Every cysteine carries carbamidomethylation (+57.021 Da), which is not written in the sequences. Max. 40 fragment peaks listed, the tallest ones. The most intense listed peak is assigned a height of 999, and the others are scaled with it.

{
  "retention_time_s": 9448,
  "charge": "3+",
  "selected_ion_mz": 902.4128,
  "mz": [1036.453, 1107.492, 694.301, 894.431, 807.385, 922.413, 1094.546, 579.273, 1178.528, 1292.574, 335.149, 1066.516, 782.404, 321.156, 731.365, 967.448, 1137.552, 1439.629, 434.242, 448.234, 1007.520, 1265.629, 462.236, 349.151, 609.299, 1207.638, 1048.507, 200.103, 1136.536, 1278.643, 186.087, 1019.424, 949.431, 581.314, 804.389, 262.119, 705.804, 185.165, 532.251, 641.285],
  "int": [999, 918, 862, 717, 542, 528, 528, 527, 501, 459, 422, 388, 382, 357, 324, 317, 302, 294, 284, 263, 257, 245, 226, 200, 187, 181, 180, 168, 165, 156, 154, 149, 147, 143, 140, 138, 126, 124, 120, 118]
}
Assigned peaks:
335.149 → y2
448.234 → y3
579.273 → y4
694.301 → y5
807.385 → y6
922.413 → y7
1036.453 → y8
1107.492 → y9
1178.528 → y10
1292.574 → y11
1439.629 → y12
186.087 → b3
349.151 → b4
462.236 → b5
609.299 → b6
967.448 → b10
1066.516 → b11
1137.552 → b12
1019.424 → y8-NH3
949.431 → b10-H2O
1048.507 → b11-H2O
321.156 → a4
434.242 → a5
200.103 → internal AQ
262.119 → internal FN
Putative peptide: GAGYLFGSDVVAQFNAANDIDMICR selected as M+1 - 60%; alternatively GAGYLFGSDVVAQ(deam)FNAANDIDMICR - 30%
Either deamidation, or the instrument picked a heavier isotope.

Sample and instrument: Organism of origin: Homo sapiens. Peptides were generated by digestion with trypsin. How were the ions fragmented? By HCD.